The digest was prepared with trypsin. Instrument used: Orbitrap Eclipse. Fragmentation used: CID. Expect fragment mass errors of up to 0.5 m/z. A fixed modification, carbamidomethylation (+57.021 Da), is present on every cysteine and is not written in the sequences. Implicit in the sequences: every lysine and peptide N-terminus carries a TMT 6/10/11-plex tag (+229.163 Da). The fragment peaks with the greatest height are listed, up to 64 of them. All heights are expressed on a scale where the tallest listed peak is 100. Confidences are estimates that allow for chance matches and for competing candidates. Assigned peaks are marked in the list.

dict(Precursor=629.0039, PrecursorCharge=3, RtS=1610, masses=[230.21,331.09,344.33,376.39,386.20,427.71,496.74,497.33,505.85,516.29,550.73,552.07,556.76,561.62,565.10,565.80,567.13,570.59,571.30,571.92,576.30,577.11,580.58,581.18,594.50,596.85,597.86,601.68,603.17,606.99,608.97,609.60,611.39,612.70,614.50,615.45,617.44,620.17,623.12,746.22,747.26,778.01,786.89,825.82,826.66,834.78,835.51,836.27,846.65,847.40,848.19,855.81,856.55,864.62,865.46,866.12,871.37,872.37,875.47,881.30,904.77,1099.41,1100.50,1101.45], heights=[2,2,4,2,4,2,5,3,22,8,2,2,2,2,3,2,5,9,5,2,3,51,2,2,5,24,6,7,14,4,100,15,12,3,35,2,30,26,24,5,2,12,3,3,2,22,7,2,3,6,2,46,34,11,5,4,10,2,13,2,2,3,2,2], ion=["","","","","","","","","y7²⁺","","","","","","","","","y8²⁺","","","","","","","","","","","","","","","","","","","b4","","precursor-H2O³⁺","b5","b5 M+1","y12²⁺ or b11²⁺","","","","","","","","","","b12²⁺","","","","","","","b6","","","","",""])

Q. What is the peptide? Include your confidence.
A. TAQSEETRVWHRR [99%]

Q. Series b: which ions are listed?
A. b4, b5, b6 and b12.